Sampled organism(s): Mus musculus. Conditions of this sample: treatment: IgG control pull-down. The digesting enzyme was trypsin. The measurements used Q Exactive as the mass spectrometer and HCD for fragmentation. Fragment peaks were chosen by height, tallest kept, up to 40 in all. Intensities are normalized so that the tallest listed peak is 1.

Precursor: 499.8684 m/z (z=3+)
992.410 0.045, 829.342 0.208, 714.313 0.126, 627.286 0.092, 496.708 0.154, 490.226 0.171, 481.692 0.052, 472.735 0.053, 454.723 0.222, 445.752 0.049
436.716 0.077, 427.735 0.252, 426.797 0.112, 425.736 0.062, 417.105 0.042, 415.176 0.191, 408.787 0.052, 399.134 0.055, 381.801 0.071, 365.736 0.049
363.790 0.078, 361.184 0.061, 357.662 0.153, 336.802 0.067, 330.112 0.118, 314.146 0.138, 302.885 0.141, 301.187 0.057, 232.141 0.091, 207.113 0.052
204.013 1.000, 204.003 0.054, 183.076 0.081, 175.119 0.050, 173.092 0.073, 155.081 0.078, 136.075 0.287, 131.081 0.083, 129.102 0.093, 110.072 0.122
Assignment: EAM(ox)SAYN(deam)SHEEGR
Match probability: 99%
Other possibilities: none in contention
Mods: oxidation on M3 and deamidation on N7
Explained intensity: 43%
Cleavages seen: 8 of 12
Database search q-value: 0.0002
Source protein: Glycogen debranching enzyme (Agl, F8VPN4)
Order not shown by the fragments: E1-A5
What each peak is: y1 175.12, y2 232.14, y3 361.18, y4 490.23, y5 627.29, y5(2+) 314.15, y6 714.31, y6(2+) 357.66, y7 829.34, y7(2+) 415.18, y8 992.41, y8(2+) 496.71, b2-H2O 183.08, b3-H2O 330.11, a2 173.09, immonium H 110.07, immonium Y 136.08